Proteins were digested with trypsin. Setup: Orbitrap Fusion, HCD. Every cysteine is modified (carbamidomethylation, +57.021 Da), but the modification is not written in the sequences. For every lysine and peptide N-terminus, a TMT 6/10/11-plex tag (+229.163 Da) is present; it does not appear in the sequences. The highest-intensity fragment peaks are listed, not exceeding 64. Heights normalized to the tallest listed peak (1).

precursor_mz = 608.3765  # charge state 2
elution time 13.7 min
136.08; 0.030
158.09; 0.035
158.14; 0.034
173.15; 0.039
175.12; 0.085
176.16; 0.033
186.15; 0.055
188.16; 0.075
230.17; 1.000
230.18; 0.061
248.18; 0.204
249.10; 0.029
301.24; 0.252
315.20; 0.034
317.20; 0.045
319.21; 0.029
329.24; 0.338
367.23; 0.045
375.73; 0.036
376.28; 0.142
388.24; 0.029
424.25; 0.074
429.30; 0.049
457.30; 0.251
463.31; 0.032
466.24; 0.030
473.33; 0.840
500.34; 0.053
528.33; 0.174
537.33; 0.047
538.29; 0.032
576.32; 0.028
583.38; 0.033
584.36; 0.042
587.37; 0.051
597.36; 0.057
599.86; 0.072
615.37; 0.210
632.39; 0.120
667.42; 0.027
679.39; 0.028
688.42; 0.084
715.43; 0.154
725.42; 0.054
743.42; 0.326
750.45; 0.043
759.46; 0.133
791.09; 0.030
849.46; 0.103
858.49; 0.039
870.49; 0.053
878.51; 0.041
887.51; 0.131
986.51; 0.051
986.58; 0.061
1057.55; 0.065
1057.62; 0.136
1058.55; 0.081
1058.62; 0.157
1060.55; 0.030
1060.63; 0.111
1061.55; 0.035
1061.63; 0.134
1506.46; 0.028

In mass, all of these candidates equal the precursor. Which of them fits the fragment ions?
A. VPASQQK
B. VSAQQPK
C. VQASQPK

The answer is VQASQPK, option C. Matching the b and y ions to the spectrum gives 5 for A, 6 for B and 10 for C.

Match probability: 0.99
Ion assignments:
  230.17 whole tag
  301.24 a1
  329.24 b1
  376.28 y1
  429.30 a2
  457.30 b2
  473.33 y2
  500.34 a3
  528.33 b3
  583.38 y3-H2O
  584.36 y3-NH3
  587.37 a4
  597.36 b4-H2O
  599.86 precursor-NH3++
  615.37 b4
  688.42 y4
  715.43 a5
  725.42 b5-H2O
  743.42 b5
  759.46 y5
  870.49 y6-NH3
  887.51 y6